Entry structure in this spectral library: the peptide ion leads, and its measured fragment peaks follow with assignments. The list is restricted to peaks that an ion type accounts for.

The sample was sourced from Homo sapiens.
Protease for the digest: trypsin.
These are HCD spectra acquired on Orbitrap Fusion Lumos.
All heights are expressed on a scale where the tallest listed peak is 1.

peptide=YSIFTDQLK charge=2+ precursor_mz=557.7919
mz:136.077; intensity:1.000; label:imm Y | mz:751.403; intensity:0.682; label:y6 | mz:223.109; intensity:0.424; label:a2 | mz:604.333; intensity:0.396; label:y5 | mz:251.104; intensity:0.301; label:b2 | mz:951.522; intensity:0.261; label:y8 | mz:864.486; intensity:0.256; label:y7 | mz:120.082; intensity:0.157; label:imm F | mz:129.103; intensity:0.122; label:y1-H2O | mz:233.093; intensity:0.106; label:b2-H2O
mz:503.287; intensity:0.106; label:y4 | mz:147.114; intensity:0.097; label:y1 | mz:371.229; intensity:0.090; label:y3-NH3 | mz:346.181; intensity:0.088; label:b3-H2O | mz:345.140; intensity:0.082; label:int(TDQ) | mz:388.257; intensity:0.081; label:y3 | mz:492.212; intensity:0.078; label:int(FTDQ) | mz:260.199; intensity:0.072; label:y2 | mz:370.247; intensity:0.059; label:y3-H2O
Reliability: very strong

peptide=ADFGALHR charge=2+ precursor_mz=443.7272
mz:553.324; intensity:1.000; label:y5 | mz:120.082; intensity:0.913; label:imm F | mz:175.120; intensity:0.401; label:y1 | mz:700.394; intensity:0.374; label:y6 | mz:496.302; intensity:0.266; label:y4 | mz:425.265; intensity:0.238; label:y3 | mz:312.180; intensity:0.197; label:y2 | mz:159.078; intensity:0.185; label:a2 | mz:350.699; intensity:0.181; label:y6^2+ | mz:187.073; intensity:0.179; label:b2
mz:110.072; intensity:0.170; label:imm H | mz:277.167; intensity:0.111; label:y5^2+ | mz:205.099; intensity:0.110; label:int(FG) | mz:815.420; intensity:0.097; label:y7 | mz:320.126; intensity:0.079; label:int(DFG) | mz:295.153; intensity:0.071; label:y2-NH3
Reliability: strong

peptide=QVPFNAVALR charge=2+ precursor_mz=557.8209
mz:887.516; intensity:1.000; label:y8 | mz:200.140; intensity:0.532; label:a2 | mz:643.391; intensity:0.259; label:y6 | mz:120.082; intensity:0.224; label:imm F | mz:175.120; intensity:0.194; label:y1 | mz:444.260; intensity:0.189; label:y8^2+ | mz:790.467; intensity:0.149; label:y7 | mz:210.125; intensity:0.132; label:b2-H2O | mz:228.135; intensity:0.115; label:b2 | mz:359.175; intensity:0.080; label:int(PFN)
mz:430.212; intensity:0.077; label:int(PFNA) | mz:158.094; intensity:0.070; label:y1-NH3 | mz:458.315; intensity:0.054; label:y4 | mz:359.243; intensity:0.050; label:y3 | mz:529.354; intensity:0.050; label:y5 | mz:435.749; intensity:0.050; label:y8-NH3^2+
Reliability: very strong